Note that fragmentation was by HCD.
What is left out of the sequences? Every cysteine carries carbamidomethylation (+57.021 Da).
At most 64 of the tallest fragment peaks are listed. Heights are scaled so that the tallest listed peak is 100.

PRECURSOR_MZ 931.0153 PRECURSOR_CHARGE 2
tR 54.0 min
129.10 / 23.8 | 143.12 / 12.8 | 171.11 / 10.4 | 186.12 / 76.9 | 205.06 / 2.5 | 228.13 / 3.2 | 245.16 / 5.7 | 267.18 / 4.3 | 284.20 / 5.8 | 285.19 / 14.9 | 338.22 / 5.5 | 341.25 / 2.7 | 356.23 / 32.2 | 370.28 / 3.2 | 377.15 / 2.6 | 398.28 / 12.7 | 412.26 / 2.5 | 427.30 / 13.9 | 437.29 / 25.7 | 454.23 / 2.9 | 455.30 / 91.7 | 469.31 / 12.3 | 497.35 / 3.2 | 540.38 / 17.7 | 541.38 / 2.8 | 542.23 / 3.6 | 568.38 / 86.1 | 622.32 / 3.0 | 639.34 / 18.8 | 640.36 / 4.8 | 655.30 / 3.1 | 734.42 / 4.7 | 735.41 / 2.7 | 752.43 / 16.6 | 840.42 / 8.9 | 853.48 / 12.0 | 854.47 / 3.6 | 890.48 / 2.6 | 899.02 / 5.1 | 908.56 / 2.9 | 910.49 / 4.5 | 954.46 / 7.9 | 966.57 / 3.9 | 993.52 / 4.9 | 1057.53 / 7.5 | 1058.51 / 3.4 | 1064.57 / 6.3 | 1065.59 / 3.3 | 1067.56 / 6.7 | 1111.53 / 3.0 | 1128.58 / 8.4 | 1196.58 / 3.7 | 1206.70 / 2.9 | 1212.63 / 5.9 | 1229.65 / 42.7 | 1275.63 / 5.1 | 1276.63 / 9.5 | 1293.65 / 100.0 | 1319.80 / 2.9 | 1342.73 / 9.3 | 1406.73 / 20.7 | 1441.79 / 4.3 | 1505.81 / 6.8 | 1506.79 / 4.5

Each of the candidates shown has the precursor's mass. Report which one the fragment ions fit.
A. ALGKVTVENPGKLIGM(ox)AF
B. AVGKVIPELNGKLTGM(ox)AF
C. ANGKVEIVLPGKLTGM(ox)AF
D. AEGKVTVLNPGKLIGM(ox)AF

B fits best.

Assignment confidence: 99%
What each peak is:
y5	542.23
y6	655.30
y8	840.42
y9	954.46
y10	1067.56
y11	1196.58
y12	1293.65
y13	1406.73
y14	1505.81
b2	171.11
b3	228.13
b4	356.23
b5	455.30
b6	568.38
b12	1206.70
b13	1319.80
y12-CH4SO	1229.65
y12-H2O	1275.63
y12-NH3	1276.63
y13-CH4SO	1342.73
y14-CH4SO	1441.79
b4-H2O	338.22
b5-H2O	437.29
a2	143.12
a5	427.30
a6	540.38
prec-CH4SO++	899.02
internal GK	186.12
internal GM(ox)	205.06
internal VGK	285.19
internal KVI	341.25
internal TGM(ox)A	377.15
internal GKVI	398.28
internal PELN	454.23
internal PELNGK	639.34